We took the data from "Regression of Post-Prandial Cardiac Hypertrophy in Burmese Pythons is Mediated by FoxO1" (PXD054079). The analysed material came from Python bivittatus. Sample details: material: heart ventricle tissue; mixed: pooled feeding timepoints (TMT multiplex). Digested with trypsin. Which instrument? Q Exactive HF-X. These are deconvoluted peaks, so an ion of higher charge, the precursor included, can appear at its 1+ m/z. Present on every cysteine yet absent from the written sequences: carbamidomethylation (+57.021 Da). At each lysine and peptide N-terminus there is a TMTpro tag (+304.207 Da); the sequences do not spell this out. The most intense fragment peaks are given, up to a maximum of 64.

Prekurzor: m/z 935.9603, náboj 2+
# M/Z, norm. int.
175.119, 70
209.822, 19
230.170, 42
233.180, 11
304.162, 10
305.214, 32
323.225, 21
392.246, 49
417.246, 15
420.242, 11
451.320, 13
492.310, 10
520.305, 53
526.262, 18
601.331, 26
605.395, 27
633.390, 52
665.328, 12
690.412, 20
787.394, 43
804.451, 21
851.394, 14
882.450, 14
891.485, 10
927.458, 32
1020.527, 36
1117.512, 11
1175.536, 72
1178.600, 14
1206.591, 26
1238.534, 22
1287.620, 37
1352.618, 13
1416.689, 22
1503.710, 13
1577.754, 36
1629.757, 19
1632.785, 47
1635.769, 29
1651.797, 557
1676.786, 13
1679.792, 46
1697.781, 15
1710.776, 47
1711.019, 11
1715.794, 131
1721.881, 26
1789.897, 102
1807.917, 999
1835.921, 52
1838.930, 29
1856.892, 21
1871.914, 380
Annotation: 175.119 y1 +R, 304.162 y2 +E, 417.246 y3 +L, 665.328 y5 +M(+15.99)T, 851.394 y7 +GE, 1238.534 y11, 392.246 b1 +S, 520.305 b2 +Q, 633.390 b3 +I, 690.412 b4 +G, 804.451 b5 +N, 891.485 b6 +S, 1020.527 b7 +E, 1206.591 b9 +GE, 601.331 y5-CH4SO, 787.394 y7-CH4SO, 1117.512 y10-CH4SO, 1287.620 y12-CH4SO, 492.310 a2, 605.395 a3, 1178.600 a9, 305.214 tag ion
Top hit: SQIGNSEGEM(+15.99)TLER [0.99]
PTMs: oxidation on M10
Theoretical neutral mass: 1869.9063 Da
Precursor error: -0.1 ppm
Share of listed intensity explained: 18%
Bonds covered: 11 of 13
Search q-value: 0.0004
Protein's organism: Python bivittatus